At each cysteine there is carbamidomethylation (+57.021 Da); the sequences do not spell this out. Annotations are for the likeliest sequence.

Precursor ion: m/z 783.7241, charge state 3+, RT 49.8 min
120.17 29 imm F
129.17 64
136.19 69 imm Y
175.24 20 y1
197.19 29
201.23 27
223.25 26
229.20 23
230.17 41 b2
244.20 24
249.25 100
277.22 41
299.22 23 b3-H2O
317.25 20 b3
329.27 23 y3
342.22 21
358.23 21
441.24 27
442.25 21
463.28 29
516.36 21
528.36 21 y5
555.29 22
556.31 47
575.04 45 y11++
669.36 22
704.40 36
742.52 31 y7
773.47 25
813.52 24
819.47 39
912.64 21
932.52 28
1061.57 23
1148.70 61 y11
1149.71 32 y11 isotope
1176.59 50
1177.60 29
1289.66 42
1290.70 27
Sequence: TQSLFAN[Deamidated]AFGYPATHTIQAPGR
Certainty: fair, 65%
Alternative assignments: TQSLFANAFGYPATHTIQAPGR selected as M+1, speculative, 5%
Deamidation and a 13C precursor both add about 1 Da.

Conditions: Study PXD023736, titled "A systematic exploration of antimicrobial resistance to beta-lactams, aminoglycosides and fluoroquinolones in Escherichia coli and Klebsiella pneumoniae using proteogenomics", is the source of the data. Species: Escherichia coli. Sample conditions: material: cell pellet; medium: Mueller-Hinton II broth; time: overnight culture. Cleaved with trypsin. How were the spectra acquired? On Orbitrap Fusion Lumos, using HCD. Fragment masses are of low resolution, good to about 0.5 m/z.